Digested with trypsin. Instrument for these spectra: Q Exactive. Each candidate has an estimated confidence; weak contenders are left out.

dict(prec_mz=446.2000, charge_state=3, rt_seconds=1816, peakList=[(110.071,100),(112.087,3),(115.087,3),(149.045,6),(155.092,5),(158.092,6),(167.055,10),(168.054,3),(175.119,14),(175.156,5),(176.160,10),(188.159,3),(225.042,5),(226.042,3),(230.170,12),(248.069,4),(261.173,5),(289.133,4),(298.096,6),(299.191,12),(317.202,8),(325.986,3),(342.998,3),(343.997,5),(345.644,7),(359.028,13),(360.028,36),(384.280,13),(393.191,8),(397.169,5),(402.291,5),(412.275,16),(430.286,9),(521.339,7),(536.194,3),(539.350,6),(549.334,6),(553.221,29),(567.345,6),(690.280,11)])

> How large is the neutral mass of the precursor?
1335.578 Da, found by subtracting 1.00728 from the m/z and multiplying the difference by 3.

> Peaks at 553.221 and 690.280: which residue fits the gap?
The spacing of 137.059 matches histidine (H), whose residue mass is 137.059.

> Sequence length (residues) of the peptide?
It contains 8 residues.

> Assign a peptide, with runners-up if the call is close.
(+229.16)-S(+79.97)LHHC(+57.02)SMR (prob. 0.99)

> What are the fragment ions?
Imm-H at 110.071 | Imm-R-NH3 at 112.087 | y1-NH3 at 158.092 | y1 at 175.119 | cleaved tag at 230.170 | internal C(+57.02)S at 248.069 | y2-NH3 at 289.133 | internal HC(+57.02) at 298.096 | y5(2+) at 345.644 | y3 at 393.191 | b1 at 397.169 | b2-H3PO4 at 412.275 | y4-NH3 at 536.194 | b3-H3PO4 at 549.334 | y4 at 553.221 | y5 at 690.280

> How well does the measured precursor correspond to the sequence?
The computed m/z is 446.1999; the error is therefore +0.1 ppm.

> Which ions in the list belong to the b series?
b1.